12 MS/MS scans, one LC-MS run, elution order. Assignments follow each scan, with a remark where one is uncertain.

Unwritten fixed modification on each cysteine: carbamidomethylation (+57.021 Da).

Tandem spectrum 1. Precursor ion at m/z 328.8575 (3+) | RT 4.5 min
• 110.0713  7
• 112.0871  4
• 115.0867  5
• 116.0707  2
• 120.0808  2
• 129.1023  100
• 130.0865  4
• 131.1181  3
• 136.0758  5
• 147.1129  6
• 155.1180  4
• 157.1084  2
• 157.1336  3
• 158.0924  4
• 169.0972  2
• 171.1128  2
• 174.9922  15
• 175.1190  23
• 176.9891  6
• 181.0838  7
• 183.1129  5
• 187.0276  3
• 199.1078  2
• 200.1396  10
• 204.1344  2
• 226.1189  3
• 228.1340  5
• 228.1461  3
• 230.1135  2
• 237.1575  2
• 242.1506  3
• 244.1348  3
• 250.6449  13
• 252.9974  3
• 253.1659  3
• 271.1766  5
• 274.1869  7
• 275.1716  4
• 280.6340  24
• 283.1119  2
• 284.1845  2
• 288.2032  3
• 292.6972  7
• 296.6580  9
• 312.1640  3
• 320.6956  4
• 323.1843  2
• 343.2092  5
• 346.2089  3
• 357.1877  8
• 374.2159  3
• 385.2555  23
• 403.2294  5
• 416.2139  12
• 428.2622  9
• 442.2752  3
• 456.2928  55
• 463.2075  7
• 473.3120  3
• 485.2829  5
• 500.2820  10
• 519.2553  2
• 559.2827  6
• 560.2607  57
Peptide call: TLGRGDLPR
Estimated probability: 0.50
Alternatives: GELALPDIR via the M+1 peak, 0.10; TLGRGDPLR, 0.05
Neutral mass: 983.551 Da
What each peak is (best match): 175.1190 [y1]; 385.2555 [y3]; 500.2820 [y4]; 250.6449 [y4²⁺]; 428.2622 [b4]; 485.2829 [b5]; 157.1084 [y1-H2O]; 158.0924 [y1-NH3]; 323.1843 [precursor-NH3³⁺]; 112.0871 [imm(R-NH3)]

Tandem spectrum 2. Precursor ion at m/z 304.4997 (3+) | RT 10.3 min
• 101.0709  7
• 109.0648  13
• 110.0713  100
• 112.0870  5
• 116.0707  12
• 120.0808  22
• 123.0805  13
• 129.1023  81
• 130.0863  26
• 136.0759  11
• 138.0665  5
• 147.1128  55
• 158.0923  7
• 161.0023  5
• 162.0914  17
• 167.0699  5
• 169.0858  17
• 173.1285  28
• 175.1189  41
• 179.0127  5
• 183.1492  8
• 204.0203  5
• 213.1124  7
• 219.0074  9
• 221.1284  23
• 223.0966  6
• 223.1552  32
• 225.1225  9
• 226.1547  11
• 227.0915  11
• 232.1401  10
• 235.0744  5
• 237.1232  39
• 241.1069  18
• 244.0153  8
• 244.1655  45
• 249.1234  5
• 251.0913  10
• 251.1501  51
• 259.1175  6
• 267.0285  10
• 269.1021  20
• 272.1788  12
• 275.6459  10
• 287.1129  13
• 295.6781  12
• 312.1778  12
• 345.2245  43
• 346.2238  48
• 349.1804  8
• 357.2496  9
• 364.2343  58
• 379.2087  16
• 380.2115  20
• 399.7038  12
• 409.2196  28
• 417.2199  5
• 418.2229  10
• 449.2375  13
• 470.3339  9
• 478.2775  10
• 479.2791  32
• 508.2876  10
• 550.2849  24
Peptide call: LTFTHHR
Estimated probability: 0.99
Molecular formula: C41H62N14O10; Intensity explained: 21%; Bonds covered: 6 of 6; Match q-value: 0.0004; Neutral mass: 910.477 Da
What each peak is: 175.1189 [y1]; 312.1778 [y2]; 449.2375 [y3]; 225.1225 [y3²⁺]; 550.2849 [y4]; 275.6459 [y4²⁺]; 349.1804 [y5²⁺]; 399.7038 [y6²⁺]; 158.0923 [y1-NH3]; 110.0713 [imm(H)]; 112.0870 [imm(R-NH3)]; 120.0808 [imm(F)]

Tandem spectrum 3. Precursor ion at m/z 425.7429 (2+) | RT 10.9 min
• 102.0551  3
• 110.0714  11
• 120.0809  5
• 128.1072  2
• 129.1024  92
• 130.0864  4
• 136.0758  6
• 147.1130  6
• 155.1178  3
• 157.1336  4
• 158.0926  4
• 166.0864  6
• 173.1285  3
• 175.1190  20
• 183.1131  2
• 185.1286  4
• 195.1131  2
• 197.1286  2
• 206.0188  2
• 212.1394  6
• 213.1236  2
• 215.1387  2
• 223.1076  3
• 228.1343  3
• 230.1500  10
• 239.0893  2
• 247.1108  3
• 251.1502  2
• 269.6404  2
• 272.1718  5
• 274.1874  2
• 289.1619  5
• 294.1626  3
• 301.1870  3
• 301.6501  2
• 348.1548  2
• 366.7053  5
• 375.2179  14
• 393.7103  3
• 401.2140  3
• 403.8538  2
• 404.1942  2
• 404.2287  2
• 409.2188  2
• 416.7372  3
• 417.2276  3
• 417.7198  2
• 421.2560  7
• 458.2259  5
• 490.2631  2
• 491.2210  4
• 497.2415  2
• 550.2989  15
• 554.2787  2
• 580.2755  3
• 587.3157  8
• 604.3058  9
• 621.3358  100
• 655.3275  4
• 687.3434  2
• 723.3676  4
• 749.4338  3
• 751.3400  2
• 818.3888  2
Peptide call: TKAEFVR
Estimated probability: 0.99
Molecular formula: C38H63N11O11; Intensity explained: 48%; Bonds covered: 6 of 6; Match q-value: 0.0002; Neutral mass: 849.471 Da
What each peak is: 175.1190 [y1]; 274.1874 [y2]; 421.2560 [y3]; 550.2989 [y4]; 621.3358 [y5]; 749.4338 [y6]; 375.2179 [y6²⁺]; 230.1500 [b2]; 301.1870 [b3]; 158.0926 [y1-NH3]; 404.2287 [y3-NH3]; 604.3058 [y5-NH3]; 366.7053 [y6-NH3²⁺]; 212.1394 [b2-H2O]; 213.1236 [b2-NH3]; 416.7372 [precursor-H2O²⁺]; 417.2276 [precursor-NH3²⁺]; 348.1548 [int. AEF]; 102.0551 [imm(E)]; 120.0809 [imm(F)]

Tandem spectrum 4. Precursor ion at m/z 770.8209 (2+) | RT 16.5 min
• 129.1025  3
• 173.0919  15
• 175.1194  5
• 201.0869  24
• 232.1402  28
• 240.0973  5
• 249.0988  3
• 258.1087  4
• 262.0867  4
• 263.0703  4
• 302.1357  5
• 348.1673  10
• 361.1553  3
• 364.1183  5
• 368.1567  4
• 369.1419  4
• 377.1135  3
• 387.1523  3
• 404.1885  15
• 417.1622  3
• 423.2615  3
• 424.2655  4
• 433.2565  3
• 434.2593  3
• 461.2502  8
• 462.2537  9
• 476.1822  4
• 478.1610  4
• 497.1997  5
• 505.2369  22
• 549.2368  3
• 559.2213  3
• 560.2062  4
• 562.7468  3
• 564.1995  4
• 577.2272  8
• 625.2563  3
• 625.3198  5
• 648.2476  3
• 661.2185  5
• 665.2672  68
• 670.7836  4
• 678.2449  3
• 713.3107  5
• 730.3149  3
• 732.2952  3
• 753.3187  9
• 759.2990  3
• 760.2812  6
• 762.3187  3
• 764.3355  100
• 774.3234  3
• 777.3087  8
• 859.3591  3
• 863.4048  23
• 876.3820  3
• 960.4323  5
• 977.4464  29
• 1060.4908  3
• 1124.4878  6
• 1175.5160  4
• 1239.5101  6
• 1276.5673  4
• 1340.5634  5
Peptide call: AETDM(ox)NVVCTGDGR
Estimated probability: 0.99
Molecular formula: C58H97N19O26S2; Intensity explained: 79%; Bonds covered: 11 of 13; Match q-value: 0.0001; Source protein: Ribonuclease PH (rph, D6B4G8); Neutral mass: 1539.627 Da
What each peak is: 175.1194 [y1]; 232.1402 [y2]; 404.1885 [y4]; 505.2369 [y5]; 665.2672 [y6]; 764.3355 [y7]; 863.4048 [y8]; 977.4464 [y9]; 1124.4878 [y10]; 562.7468 [y10²⁺]; 1239.5101 [y11]; 1340.5634 [y12]; 670.7836 [y12²⁺]; 201.0869 [b2]; 302.1357 [b3]; 417.1622 [b4]; 564.1995 [b5]; 678.2449 [b6]; 777.3087 [b7]; 876.3820 [b8]; 648.2476 [y6-NH3]; 960.4323 [y9-NH3]; 1060.4908 [y10-CH4SO]; 1175.5160 [y11-CH4SO]; 1276.5673 [y12-CH4SO]; 661.2185 [b6-NH3]; 713.3107 [b7-CH4SO]; 759.2990 [b7-H2O]; 760.2812 [b7-NH3]; 859.3591 [b8-NH3]; 173.0919 [a2]; 262.0867 [int. M(ox)N]; 263.0703 [int. DM(ox)]; 361.1553 [int. M(ox)NV]; 364.1183 [int. TDM(ox)]; 377.1135 [int. DM(ox)N]; 476.1822 [int. DM(ox)NV]; 478.1610 [int. TDM(ox)N]

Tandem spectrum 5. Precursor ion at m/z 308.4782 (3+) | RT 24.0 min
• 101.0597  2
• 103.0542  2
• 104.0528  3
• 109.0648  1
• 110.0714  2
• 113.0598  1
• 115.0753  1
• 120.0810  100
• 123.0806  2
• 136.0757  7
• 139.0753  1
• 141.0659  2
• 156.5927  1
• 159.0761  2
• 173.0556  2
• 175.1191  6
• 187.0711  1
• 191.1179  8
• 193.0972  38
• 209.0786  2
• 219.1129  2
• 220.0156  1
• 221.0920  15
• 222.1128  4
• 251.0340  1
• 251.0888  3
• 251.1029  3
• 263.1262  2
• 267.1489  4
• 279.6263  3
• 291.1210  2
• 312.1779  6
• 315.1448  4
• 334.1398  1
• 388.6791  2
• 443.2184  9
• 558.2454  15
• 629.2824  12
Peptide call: FFADMHR
Estimated probability: 0.99
Molecular formula: C42H58N12O10S; Intensity explained: 67%; Bonds covered: 6 of 6; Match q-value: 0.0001; Neutral mass: 922.413 Da
What each peak is: 175.1191 [y1]; 312.1779 [y2]; 156.5927 [y2²⁺]; 443.2184 [y3]; 222.1128 [y3²⁺]; 558.2454 [y4]; 279.6263 [y4²⁺]; 629.2824 [y5]; 315.1448 [y5²⁺]; 388.6791 [y6²⁺]; 267.1489 [a2]; 159.0761 [int. AD-CO]; 187.0711 [int. AD]; 191.1179 [int. FA-CO]; 219.1129 [int. FA]; 334.1398 [int. FAD]; 104.0528 [imm(M)]; 110.0714 [imm(H)]; 120.0810 [imm(F)]

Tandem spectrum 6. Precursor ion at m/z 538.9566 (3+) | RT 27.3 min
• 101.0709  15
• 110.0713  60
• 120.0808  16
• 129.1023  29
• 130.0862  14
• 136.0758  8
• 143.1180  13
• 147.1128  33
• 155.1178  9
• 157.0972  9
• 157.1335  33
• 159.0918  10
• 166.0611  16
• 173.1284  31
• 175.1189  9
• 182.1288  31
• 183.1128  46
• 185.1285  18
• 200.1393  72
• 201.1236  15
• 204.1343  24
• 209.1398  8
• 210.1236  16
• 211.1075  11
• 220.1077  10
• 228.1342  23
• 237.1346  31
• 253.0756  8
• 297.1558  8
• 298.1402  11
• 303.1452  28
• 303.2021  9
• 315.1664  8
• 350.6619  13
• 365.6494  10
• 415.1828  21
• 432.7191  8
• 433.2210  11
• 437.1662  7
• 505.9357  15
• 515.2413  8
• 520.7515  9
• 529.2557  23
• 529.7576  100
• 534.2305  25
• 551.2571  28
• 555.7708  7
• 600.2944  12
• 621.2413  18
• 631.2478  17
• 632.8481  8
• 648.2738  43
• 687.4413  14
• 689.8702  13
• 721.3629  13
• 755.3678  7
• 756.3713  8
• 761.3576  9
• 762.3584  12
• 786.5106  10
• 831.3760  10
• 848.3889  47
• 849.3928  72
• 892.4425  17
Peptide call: VHNPDHEVTVALVGK
Estimated probability: 0.99
Molecular formula: C71H115N21O22; Intensity explained: 25%; Bonds covered: 11 of 14; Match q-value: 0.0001; Source protein: CTP synthase (pyrG, A0A2A2UJG8); Neutral mass: 1613.848 Da
What each peak is: 147.1128 [y1]; 204.1343 [y2]; 303.2021 [y3]; 687.4413 [y7]; 786.5106 [y8]; 632.8481 [y12²⁺]; 689.8702 [y13²⁺]; 505.9357 [y14³⁺]; 237.1346 [b2]; 350.6619 [b6²⁺]; 415.1828 [b7²⁺]; 515.2413 [b9²⁺]; 600.2944 [b11²⁺]; 129.1023 [y1-H2O]; 130.0862 [y1-NH3]; 555.7708 [b10-H2O²⁺]; 209.1398 [a2]; 110.0713 [imm(H)]

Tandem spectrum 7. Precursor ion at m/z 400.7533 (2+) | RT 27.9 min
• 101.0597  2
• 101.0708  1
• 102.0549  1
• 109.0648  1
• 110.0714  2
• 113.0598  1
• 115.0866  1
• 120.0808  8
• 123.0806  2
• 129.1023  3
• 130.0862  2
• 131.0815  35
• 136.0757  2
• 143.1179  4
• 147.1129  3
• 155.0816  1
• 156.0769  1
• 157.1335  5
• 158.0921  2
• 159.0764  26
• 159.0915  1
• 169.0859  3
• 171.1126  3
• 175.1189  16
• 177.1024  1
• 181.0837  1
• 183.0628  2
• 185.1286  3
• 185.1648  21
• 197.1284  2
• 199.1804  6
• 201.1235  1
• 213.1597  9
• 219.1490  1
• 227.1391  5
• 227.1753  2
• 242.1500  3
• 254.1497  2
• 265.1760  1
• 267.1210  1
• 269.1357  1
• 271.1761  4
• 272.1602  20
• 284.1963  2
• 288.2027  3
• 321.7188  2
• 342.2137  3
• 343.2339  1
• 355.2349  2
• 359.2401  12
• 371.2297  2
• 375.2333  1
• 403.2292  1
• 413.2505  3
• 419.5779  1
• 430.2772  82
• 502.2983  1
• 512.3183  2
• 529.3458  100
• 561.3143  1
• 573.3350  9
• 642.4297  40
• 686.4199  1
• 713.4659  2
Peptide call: SAIVAALR
Estimated probability: 0.99
Molecular formula: C35H65N11O10; Intensity explained: 84%; Bonds covered: 7 of 7; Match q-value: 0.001; Neutral mass: 799.492 Da
What each peak is: 175.1189 [y1]; 288.2027 [y2]; 359.2401 [y3]; 430.2772 [y4]; 529.3458 [y5]; 265.1760 [y5²⁺]; 642.4297 [y6]; 321.7188 [y6²⁺]; 713.4659 [y7]; 159.0764 [b2]; 272.1602 [b3]; 371.2297 [b4]; 158.0921 [y1-NH3]; 271.1761 [y2-NH3]; 342.2137 [y3-NH3]; 413.2505 [y4-NH3]; 512.3183 [y5-NH3]; 254.1497 [b3-H2O]; 131.0815 [a2]; 343.2339 [a4]; 143.1179 [int. VA-CO]; 157.1335 [int. AI-CO]; 171.1126 [int. VA]; 185.1286 [int. AI]; 185.1648 [int. IV-CO]; 213.1597 [int. IV]; 242.1500 [int. VAA]; 284.1963 [int. AIV]; 355.2349 [int. AIVA]

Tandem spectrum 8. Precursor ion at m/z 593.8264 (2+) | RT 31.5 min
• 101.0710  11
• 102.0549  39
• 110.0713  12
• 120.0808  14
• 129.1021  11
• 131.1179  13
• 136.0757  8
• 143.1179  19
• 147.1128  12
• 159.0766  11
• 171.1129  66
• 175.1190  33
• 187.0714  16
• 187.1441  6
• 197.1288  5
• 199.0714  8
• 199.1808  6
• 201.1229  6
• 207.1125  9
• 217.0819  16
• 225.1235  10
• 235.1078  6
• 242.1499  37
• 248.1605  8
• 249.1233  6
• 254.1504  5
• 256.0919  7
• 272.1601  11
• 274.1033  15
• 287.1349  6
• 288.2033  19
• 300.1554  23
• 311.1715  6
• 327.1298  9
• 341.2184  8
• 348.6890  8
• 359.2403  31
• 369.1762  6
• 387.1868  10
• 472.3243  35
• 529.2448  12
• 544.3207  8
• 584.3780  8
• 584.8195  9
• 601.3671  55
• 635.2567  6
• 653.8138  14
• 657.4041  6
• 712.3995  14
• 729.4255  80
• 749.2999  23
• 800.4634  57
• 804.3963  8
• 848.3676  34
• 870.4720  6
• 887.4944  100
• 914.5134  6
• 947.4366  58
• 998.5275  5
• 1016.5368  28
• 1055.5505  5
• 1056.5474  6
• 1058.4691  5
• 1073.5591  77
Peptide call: LGESAQELALR
Estimated probability: 0.99
Molecular formula: C50H87N15O18; Intensity explained: 68%; Bonds covered: 10 of 10; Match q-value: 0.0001; Neutral mass: 1185.638 Da
What each peak is: 175.1190 [y1]; 288.2033 [y2]; 359.2403 [y3]; 472.3243 [y4]; 601.3671 [y5]; 729.4255 [y6]; 800.4634 [y7]; 887.4944 [y8]; 1016.5368 [y9]; 1073.5591 [y10]; 171.1129 [b2]; 300.1554 [b3]; 387.1868 [b4]; 712.3995 [y6-NH3]; 870.4720 [y8-NH3]; 998.5275 [y9-H2O]; 1055.5505 [y10-H2O]; 369.1762 [b4-H2O]; 143.1179 [a2]; 272.1601 [a3]; 584.8195 [precursor-H2O²⁺]; 159.0766 [int. SA]; 187.0714 [int. GE]; 199.0714 [int. ES-H2O]; 217.0819 [int. ES]; 256.0919 [int. GES-H2O]; 274.1033 [int. GES]; 287.1349 [int. SAQ]; 101.0710 [imm(Q)]; 102.0549 [imm(E)]; 1056.5474 [y10-H2O+i]

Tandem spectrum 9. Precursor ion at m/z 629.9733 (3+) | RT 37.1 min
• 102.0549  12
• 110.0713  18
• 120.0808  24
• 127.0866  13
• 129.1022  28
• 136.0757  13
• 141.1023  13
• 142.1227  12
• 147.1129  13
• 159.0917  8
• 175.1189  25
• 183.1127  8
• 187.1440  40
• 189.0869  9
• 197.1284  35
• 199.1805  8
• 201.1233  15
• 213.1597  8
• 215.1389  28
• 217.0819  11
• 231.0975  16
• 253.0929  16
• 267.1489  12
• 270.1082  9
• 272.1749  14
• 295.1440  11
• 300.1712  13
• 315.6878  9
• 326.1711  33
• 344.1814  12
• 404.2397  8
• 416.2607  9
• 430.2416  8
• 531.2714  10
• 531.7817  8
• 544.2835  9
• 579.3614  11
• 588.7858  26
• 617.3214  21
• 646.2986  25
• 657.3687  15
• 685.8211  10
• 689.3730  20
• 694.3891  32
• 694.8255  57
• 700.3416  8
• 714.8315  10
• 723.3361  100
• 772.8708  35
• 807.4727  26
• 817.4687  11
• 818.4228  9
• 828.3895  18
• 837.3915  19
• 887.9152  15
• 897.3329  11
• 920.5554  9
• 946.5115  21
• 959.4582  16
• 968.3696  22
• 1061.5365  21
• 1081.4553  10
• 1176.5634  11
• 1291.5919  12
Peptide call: DHTQGQDDALLDIYRK
Estimated probability: 0.90
Molecular formula: C80H126N24O29; Intensity explained: 20%; Bonds covered: 7 of 15; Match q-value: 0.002; Neutral mass: 1886.898 Da
What each peak is: 147.1129 [y1]; 579.3614 [y4]; 694.3891 [y5]; 807.4727 [y6]; 404.2397 [y6²⁺]; 920.5554 [y7]; 818.4228 [y14²⁺]; 253.0929 [b2]; 897.3329 [b8]; 968.3696 [b9]; 1081.4553 [b10]; 129.1022 [y1-H2O]; 110.0713 [imm(H)]; 136.0757 [imm(Y)]

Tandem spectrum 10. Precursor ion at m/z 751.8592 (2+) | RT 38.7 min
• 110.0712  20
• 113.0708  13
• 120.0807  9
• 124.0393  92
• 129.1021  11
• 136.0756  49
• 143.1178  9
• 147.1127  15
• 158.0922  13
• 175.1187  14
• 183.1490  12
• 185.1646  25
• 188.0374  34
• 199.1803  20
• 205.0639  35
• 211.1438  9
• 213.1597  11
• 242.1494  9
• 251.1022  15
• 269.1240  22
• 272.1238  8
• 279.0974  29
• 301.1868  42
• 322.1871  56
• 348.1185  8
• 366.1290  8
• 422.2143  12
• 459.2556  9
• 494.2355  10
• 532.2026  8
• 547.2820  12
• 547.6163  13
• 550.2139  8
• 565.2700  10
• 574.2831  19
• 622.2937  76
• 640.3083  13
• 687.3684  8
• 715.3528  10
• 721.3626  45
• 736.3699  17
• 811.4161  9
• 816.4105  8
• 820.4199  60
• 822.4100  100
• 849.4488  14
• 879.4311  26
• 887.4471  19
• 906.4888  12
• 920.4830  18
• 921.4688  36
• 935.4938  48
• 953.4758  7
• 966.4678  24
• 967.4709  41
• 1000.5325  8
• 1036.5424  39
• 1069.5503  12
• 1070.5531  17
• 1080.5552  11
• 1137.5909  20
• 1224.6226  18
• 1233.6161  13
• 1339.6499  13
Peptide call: YDSTTLTVGAGDFR
Estimated probability: 0.99
Molecular formula: C65H99N17O24; Intensity explained: 41%; Bonds covered: 12 of 13; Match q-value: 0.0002; Neutral mass: 1501.704 Da
What each peak is: 175.1187 [y1]; 322.1871 [y2]; 494.2355 [y4]; 565.2700 [y5]; 622.2937 [y6]; 721.3626 [y7]; 822.4100 [y8]; 935.4938 [y9]; 1036.5424 [y10]; 1137.5909 [y11]; 1224.6226 [y12]; 1339.6499 [y13]; 279.0974 [b2]; 366.1290 [b3]; 158.0922 [y1-NH3]; 348.1185 [b3-H2O]; 550.2139 [b5-H2O]; 251.1022 [a2]; 120.0807 [imm(F)]; 136.0756 [imm(Y)]

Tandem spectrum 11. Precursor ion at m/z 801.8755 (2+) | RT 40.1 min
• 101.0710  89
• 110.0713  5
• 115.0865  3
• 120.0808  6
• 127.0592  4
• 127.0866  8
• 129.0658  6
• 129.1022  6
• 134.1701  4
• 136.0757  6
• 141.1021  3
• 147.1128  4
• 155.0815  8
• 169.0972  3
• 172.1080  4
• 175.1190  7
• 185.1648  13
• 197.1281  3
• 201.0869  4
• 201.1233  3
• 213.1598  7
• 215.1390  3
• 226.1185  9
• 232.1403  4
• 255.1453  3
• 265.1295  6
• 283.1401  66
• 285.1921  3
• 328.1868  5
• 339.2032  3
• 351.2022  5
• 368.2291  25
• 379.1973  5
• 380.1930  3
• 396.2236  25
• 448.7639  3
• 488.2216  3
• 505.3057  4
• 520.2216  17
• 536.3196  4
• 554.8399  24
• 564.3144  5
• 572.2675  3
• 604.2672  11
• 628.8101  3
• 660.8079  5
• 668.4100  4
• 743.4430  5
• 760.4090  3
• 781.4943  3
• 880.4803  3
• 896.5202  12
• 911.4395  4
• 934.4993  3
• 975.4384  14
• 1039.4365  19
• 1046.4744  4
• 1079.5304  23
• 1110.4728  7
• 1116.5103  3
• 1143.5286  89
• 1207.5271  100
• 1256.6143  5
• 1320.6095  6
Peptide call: GPQLPAPNM(ox)LM(ox)MDR
Estimated probability: 0.35
Alternatives: GPQLPAPNM(ox)LMM(ox)DR, 0.30; GPQLPAPNMLM(ox)M(ox)DR, 0.25
The doubt is over which residue is modified.
Neutral mass: 1601.736 Da
What each peak is (best match): 175.1190 [y1]; 1039.4365 [y8]; 520.2216 [y8²⁺]; 1110.4728 [y9]; 1207.5271 [y10]; 604.2672 [y10²⁺]; 1320.6095 [y11]; 660.8079 [y11²⁺]; 155.0815 [b2]; 283.1401 [b3]; 396.2236 [b4]; 564.3144 [b6]; 975.4384 [y8-CH4SO]; 488.2216 [y8-CH4SO²⁺]; 1046.4744 [y9-CH4SO]; 1143.5286 [y10-CH4SO]; 572.2675 [y10-CH4SO²⁺]; 1256.6143 [y11-CH4SO]; 628.8101 [y11-CH4SO²⁺]; 265.1295 [b3-H2O]; 379.1973 [b4-NH3]; 127.0866 [a2]; 255.1453 [a3]; 368.2291 [a4]; 536.3196 [a6]; 339.2032 [int. PQL]; 380.1930 [int. PAPN]; 101.0710 [imm(Q)]

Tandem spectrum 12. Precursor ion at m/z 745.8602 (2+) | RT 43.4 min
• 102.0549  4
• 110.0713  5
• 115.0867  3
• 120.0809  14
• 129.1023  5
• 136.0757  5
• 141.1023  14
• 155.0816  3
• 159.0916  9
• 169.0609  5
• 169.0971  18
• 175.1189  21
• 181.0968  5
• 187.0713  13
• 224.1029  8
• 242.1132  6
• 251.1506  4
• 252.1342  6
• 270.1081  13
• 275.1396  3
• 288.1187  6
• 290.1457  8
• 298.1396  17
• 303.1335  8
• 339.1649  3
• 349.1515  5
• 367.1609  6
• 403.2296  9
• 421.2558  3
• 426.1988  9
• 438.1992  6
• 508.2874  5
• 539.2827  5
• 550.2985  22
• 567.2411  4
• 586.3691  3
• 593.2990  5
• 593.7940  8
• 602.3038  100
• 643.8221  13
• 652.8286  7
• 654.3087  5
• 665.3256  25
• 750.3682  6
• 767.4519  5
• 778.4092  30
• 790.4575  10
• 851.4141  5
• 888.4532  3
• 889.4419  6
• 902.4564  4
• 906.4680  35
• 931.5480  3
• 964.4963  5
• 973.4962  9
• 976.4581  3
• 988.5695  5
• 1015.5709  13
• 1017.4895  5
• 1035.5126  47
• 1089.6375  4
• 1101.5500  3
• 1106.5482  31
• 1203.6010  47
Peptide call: EGTPAEQLDFLDR
Estimated probability: 0.99
Molecular formula: C64H99N17O24; Intensity explained: 77%; Bonds covered: 11 of 12; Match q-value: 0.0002; Source protein: VCBS repeat-containing protein (C0Q91_20600, D6B426); Neutral mass: 1489.706 Da
What each peak is: 175.1189 [y1]; 290.1457 [y2]; 403.2296 [y3]; 550.2985 [y4]; 665.3256 [y5]; 778.4092 [y6]; 906.4680 [y7]; 1035.5126 [y8]; 1106.5482 [y9]; 1203.6010 [y10]; 602.3038 [y10²⁺]; 652.8286 [y11²⁺]; 187.0713 [b2]; 288.1187 [b3]; 888.4532 [y7-H2O]; 889.4419 [y7-NH3]; 593.2990 [y10-H2O²⁺]; 593.7940 [y10-NH3²⁺]; 643.8221 [y11-H2O²⁺]; 169.0609 [b2-H2O]; 270.1081 [b3-H2O]; 367.1609 [b4-H2O]; 438.1992 [b5-H2O]; 567.2411 [b6-H2O]; 102.0549 [a1]; 141.1023 [int. PA-CO]; 169.0971 [int. PA]; 298.1396 [int. PAE]; 426.1988 [int. PAEQ]; 539.2827 [int. PAEQL]; 654.3087 [int. PAEQLD]; 120.0809 [imm(F)]

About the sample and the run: The peptides result from digestion with trypsin. For these measurements the instrument was Orbitrap Exploris 480 and fragmentation was done by HCD.